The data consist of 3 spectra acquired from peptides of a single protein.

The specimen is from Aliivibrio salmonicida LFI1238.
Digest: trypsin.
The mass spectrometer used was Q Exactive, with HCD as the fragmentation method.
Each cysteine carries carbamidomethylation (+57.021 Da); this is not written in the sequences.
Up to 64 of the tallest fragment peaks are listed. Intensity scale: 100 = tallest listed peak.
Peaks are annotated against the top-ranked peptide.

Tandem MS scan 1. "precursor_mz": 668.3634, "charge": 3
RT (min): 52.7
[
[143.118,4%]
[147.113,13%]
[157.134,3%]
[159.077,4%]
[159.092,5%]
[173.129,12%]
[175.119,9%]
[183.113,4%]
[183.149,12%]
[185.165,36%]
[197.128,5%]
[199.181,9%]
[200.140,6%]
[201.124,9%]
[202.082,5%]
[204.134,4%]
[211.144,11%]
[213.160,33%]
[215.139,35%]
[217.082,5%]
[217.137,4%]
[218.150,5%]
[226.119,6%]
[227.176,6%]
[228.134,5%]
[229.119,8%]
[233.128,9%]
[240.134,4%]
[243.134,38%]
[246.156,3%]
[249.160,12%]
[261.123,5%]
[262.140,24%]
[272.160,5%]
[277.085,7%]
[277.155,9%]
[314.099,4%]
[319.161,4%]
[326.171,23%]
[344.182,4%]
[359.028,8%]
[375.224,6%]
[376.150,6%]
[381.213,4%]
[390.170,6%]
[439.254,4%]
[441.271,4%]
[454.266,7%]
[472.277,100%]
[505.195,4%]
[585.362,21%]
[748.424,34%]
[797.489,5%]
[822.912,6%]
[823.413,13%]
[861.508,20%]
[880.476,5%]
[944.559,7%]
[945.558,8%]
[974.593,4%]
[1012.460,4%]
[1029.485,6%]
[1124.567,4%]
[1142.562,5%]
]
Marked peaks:
ion	m/z
y1 +K	147.113
y2 +D	262.140
y3 +L	375.224
y4 +P	472.277
y5 +L	585.362
y6 +Y	748.424
y7 +L	861.508
y8 +L	974.593
b2 +VL	213.160
b4 +ID	441.271
b10	1029.485
b11 +L	1142.562
y4-H2O	454.266
b10-NH3	1012.460
b11-H2O	1124.567
a2	185.165
int LP-CO	183.149
int LI-CO	199.181
int NL-CO	200.140
int ID-CO	201.124
int SN	202.082
int LP	211.144
int SE	217.082
int LI	227.176
int NL	228.134
int ID	229.119
int LY-CO	249.160
int LY	277.155
int PLD	326.171
int LPLD	439.254
Peptide call: VLIDSESNGNLLYLPLDK
Confidence: 0.99

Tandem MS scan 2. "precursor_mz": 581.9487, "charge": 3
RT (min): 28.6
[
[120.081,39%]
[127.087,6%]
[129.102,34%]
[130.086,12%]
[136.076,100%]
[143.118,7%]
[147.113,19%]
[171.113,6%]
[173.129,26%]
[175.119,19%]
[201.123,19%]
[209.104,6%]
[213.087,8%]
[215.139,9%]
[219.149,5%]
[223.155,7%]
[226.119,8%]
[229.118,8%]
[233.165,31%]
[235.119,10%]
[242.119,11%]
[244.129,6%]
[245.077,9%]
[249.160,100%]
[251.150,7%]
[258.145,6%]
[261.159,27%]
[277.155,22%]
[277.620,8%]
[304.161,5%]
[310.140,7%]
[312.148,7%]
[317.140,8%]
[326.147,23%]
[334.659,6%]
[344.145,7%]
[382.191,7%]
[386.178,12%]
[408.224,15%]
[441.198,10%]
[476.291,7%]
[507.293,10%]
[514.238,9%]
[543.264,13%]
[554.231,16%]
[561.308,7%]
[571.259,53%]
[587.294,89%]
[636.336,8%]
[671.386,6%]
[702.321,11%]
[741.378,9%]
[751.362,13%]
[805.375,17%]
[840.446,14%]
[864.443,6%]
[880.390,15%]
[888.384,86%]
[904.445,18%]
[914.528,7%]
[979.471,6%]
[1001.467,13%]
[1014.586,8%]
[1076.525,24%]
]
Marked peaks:
ion	m/z
y1 +K	147.113
y2 +N	261.159
y3 +F	408.224
y4 +V	507.293
y5 +E	636.336
y6 +D	751.362
y7 +L	864.443
y8 +D	979.471
y9 +P	1076.525
y10^2 +P	587.294
b4	386.178
b5 +Q	514.238
b6 +G	571.259
b7^2 +P	334.659
b9 +PD	880.390
y1-H2O	129.102
y1-NH3	130.086
y2-NH3	244.129
b6-NH3	554.231
b6-NH3^2	277.620
b7-NH3^2	326.147
a6	543.264
int PPD	310.140
int DLD	344.145
int PDLD	441.198
immonium F	120.081
Peptide call: GGRDQGPPDLDEVFNK
Confidence: 0.99

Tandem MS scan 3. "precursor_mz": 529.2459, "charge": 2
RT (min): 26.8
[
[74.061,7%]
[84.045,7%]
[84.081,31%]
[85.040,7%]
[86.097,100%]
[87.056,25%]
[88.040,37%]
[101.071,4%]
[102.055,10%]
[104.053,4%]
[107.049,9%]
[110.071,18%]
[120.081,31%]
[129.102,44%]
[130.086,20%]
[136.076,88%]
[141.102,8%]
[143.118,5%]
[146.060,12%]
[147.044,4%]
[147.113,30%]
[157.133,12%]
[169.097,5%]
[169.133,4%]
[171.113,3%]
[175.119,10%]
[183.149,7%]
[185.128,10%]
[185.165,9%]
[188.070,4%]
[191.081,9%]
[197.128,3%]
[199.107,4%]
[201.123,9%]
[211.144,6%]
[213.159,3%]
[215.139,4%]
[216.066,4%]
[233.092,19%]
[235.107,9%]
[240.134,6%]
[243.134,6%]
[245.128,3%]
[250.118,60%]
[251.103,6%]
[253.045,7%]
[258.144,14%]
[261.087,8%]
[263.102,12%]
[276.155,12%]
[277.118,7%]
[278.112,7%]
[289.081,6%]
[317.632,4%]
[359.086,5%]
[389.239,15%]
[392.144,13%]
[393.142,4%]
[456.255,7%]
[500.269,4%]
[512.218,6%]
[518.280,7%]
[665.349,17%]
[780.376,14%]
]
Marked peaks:
ion	m/z
y1 +K	147.113
y2 +E	276.155
y3 +L	389.239
y4 +E	518.280
y5 +F	665.349
y6 +D	780.376
b2 +NY	278.112
b3 +D	393.142
y1-H2O	129.102
y1-NH3	130.086
y2-H2O	258.144
y4-H2O	500.269
b2-NH3	261.087
a1	87.056
a2	250.118
int EL-CO	215.139
int DF-CO	235.107
int EL	243.134
int DF	263.102
int FE	277.118
int DFE	392.144
immonium E-H2O	84.045
immonium K-NH3	84.081
immonium L/I	86.097
immonium D	88.040
immonium E	102.055
immonium F	120.081
immonium Y	136.076
Peptide call: NYDFELEK
Confidence: 0.99

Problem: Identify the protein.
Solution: Protein HflK (hflK, B6EMQ5).

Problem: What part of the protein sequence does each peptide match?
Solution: GGRDQGPPDLDEVFNK (30-45), VLIDSESNGNLLYLPLDK (340-357), NYDFELEK (379-386).

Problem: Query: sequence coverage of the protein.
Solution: Out of 407 residues, 42; that is 10%.